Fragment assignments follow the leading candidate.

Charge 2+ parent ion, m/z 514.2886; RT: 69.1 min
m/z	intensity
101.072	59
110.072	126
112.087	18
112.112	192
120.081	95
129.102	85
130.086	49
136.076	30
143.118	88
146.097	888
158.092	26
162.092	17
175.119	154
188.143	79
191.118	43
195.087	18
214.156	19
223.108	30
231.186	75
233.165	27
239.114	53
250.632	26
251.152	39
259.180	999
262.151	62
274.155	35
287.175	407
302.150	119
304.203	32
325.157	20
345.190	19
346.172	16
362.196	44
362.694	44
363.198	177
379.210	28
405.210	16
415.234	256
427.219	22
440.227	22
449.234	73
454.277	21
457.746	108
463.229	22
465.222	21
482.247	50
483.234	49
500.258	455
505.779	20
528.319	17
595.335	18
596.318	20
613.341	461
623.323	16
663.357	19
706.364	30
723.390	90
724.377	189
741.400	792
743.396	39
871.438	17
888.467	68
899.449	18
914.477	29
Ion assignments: [(101.072, "imm. Q"), (110.072, "imm. H"), (112.087, "imm. R-17"), (112.112, "a(1)"), (120.081, "imm. F"), (158.092, "y(1)-17"), (175.119, "y(1)"), (239.114, "int. HT"), (250.632, "y(4)^2"), (251.152, "int. IH"), (259.180, "a(2)"), (262.151, "y(2)"), (287.175, "b(2)"), (345.190, "y(3)-18"), (346.172, "y(3)-17"), (362.196, "y(6)-18^2"), (362.694, "y(6)-17^2"), (363.198, "y(3)"), (379.210, "int. QIH"), (415.234, "b(3)"), (482.247, "y(4)-18"), (483.234, "y(4)-17"), (500.258, "y(4)"), (505.779, "p-17^2"), (528.319, "b(4)"), (595.335, "y(5)-18"), (596.318, "y(5)-17"), (613.341, "y(5)"), (723.390, "y(6)-18"), (724.377, "y(6)-17"), (741.400, "y(6)"), (871.438, "y(7)-17"), (888.467, "y(7)")]
Candidate: [+26.0157]-IFQIHTSR, fairly confident
Modifications: an acetaldehyde adduct on the N-terminus; Theoretical neutral mass: 1026.5611 Da; Intensity explained: 71%; Cleavages seen: 7 of 7; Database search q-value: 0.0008; Source protein: 26S proteasome regulatory subunit 4 (PSMC1, P62191); Position in protein: 364-371; Taxon: Homo sapiens; Order not shown by the fragments: none

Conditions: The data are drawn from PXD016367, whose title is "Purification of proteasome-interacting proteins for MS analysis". The biological material was derived from Homo sapiens. For digestion, trypsin was used. Instrument = Q Exactive; fragmentation = HCD.